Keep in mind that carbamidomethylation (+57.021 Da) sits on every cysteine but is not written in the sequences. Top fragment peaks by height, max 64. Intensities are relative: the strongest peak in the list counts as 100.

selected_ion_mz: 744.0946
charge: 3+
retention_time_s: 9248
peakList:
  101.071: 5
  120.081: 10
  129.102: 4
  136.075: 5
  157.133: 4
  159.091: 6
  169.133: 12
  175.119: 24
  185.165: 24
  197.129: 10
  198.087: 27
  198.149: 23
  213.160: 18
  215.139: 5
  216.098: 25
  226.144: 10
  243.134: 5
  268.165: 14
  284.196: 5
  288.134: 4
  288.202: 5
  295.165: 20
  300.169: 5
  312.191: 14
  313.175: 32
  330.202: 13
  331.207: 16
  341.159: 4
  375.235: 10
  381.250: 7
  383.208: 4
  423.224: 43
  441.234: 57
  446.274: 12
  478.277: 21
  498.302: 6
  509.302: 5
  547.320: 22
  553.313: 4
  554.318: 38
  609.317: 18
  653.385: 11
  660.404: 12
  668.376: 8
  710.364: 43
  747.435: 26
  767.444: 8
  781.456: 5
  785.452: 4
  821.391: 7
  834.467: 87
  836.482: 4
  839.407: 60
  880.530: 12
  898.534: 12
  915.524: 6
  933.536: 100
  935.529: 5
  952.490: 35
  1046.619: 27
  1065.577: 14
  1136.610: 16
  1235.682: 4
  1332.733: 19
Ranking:
  LVATWLTLPVALLETMFGVR | near certain
PTMs: none | Molecular formula: C106H172N24O26S | Error: +1.1 ppm | Matched intensity: 37% | Cleavages seen: 14 of 19 | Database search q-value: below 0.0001 | Protein's organism: Mus musculus | Stretches of unproven order: L1-V2, T4-T7, G18-V19
Identified fragments: 175.119 y1+; 331.207 y3+; 478.277 y4+; 609.317 y5+; 710.364 y6+; 839.407 y7+; 952.490 y8+; 1065.577 y9+; 1136.610 y10+; 1235.682 y11+; 1332.733 y12+; 213.160 b2+; 284.196 b3+; 785.452 b7+; 898.534 b8+; 821.391 y7-H2O+; 553.313 b5-H2O+; 767.444 b7-H2O+; 880.530 b8-H2O+; 185.165 a2+; 268.165 internal PVA; 312.191 internal TLP; 381.250 internal LPVA; 120.081 imm F; 159.091 imm W

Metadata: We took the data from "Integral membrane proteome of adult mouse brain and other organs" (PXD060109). The sample was sourced from Mus musculus. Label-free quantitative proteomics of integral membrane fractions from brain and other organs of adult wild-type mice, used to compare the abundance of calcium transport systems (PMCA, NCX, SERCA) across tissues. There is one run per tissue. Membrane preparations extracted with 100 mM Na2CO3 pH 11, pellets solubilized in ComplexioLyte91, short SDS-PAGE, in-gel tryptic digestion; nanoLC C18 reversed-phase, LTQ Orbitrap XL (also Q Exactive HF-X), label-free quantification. Sample conditions: genotype: wild type; material: intestine; extract: integral membrane fraction (carbonate-extracted); time: adult. The peptides result from digestion with trypsin.